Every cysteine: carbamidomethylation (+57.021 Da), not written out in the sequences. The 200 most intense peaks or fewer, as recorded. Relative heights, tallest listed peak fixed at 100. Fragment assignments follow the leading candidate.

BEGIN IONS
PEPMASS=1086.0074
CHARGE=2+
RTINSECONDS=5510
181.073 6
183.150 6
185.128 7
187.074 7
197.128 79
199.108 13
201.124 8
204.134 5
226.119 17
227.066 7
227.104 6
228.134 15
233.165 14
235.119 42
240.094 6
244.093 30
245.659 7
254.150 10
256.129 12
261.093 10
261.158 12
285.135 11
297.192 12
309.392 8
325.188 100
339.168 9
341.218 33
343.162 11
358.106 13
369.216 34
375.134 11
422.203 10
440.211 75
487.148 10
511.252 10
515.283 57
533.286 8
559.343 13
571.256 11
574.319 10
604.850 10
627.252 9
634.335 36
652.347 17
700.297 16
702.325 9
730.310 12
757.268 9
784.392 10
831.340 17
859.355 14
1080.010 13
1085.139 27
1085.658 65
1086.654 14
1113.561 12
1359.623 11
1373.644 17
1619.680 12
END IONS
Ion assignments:
515.283,y6
652.347,y7
1113.561,y10
1373.644,y12
1619.680,y14
228.134,b3
325.188,b4
634.335,y7-H2O
297.192,a4
254.150,GVP internal
256.129,PTG internal
343.162,VQD internal
369.216,PTGI internal
375.134,QDM internal
440.211,PVQD internal
571.256,PVQDM internal
700.297,PVQDME internal
ID: AGVPVQDMEMWQFHPTGIAG (90%)
Mods: none
Monoisotopic mass: 2169.9976 Da
Bonds covered: 7 of 19
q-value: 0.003
Measured neutral mass: 2170.000 Da
Order taken from the database: A1-V3, V5-Q6, D7-M8, E9-M10, W11-F13, P15-G20

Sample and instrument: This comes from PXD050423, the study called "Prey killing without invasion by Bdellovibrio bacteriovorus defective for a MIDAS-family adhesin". The sample: organism: Escherichia coli prey with Bdellovibrio bacteriovorus predator; strain: B. bacteriovorus HD100 Δbd0875 on E. coli S17-1; material: empty bdelloplasts enriched by Percoll gradient; genotype: predator deletion of bd0875 (MIDAS adhesin). Peptides were produced with trypsin as the protease. Fragmentation: HCD; instrument: Q Exactive.